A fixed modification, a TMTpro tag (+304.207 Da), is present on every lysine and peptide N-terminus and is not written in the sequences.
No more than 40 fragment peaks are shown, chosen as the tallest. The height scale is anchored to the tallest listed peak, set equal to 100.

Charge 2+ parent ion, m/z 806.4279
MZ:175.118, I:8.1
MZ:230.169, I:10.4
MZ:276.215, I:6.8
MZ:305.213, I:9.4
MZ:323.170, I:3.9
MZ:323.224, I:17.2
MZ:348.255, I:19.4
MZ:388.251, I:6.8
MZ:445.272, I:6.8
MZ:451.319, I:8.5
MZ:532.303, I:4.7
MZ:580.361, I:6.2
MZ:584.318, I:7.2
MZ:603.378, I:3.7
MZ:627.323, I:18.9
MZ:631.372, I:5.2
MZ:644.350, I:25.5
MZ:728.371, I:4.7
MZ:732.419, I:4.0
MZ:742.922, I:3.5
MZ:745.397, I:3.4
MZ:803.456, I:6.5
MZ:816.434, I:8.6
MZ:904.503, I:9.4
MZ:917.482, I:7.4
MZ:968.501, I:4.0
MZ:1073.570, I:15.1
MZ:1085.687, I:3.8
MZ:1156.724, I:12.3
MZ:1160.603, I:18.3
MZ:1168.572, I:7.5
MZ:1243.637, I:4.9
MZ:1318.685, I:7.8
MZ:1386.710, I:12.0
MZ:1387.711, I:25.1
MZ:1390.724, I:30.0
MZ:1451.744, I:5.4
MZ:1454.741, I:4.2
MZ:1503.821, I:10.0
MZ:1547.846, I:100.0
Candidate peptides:
* M[+15.9949]SGVTATPPGAFR (confidence 0.99)
Calculated mass: 1610.8411 Da | Intensity explained: 33% | Backbone bonds with an ion: 7 of 12 | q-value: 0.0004 | Protein: Proline rich 33 (Prr33, A0A571BD03) | Protein positions: 50-62 | Organism: Mus musculus | Precursor neutral mass: 1610.841 Da
Matched peaks: y1 175.118, whole tag 305.213, int PPGA 323.170, b3-CH4SO 532.303, y6-NH3 627.323, b4-CH4SO 631.372, y6 644.350, y7-NH3 728.371, b5-CH4SO 732.419, y7 745.397, b6-CH4SO 803.456, y8 816.434, b7-CH4SO 904.503, y9 917.482, b7 968.501, y11 1073.570, y12 1160.603

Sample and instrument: Origin (species): Mus musculus. Sample conditions: strain: C57BL/6J; genotype: wild type; mixed in run: ages 6, 15, 24 and 30 months. Proteins were proteolysed with trypsin. Source instrument: Orbitrap Fusion Lumos.